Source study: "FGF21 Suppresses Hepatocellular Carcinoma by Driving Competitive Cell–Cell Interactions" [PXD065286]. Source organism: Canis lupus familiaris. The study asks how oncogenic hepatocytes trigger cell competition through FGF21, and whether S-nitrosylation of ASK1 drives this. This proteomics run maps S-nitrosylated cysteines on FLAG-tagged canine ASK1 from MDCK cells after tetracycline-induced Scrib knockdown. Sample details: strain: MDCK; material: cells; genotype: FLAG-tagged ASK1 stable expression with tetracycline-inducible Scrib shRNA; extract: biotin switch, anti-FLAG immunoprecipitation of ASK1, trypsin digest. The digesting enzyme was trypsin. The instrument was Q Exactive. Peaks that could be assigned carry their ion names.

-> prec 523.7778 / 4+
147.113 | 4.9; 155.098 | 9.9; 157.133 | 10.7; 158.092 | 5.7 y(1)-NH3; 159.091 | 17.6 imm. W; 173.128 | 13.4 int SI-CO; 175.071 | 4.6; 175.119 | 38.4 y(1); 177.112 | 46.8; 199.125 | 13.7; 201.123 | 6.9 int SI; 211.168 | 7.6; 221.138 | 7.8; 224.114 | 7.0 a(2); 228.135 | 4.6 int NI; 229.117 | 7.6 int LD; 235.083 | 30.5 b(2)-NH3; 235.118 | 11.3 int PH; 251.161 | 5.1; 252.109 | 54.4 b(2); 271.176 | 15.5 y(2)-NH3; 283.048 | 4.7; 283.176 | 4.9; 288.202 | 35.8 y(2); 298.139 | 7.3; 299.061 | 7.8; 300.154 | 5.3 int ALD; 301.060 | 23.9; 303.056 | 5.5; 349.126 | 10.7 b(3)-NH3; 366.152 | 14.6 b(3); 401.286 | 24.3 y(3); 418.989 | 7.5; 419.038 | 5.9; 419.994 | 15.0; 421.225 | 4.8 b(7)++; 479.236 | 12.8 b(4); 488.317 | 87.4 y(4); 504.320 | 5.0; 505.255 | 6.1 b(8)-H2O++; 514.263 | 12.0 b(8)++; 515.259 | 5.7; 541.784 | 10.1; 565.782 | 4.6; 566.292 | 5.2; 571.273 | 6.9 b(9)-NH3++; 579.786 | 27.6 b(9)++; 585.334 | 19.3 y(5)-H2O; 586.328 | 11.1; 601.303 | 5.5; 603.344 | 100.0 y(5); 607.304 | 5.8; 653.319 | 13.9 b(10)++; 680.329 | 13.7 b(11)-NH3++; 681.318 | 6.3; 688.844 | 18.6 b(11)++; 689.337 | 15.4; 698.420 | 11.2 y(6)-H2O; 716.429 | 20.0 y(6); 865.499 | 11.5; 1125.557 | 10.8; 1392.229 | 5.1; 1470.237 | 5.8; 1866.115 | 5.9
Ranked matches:
1) NHNIKPHWMFALDSIIR [99%]
Bond coverage: 13 of 16
Protein: mitogen-activated protein kinase kinase kinase (MAP3K5, A0A8C0M897)
Protein's organism: Canis lupus
Stretches of unproven order: N1-H2, K5-H7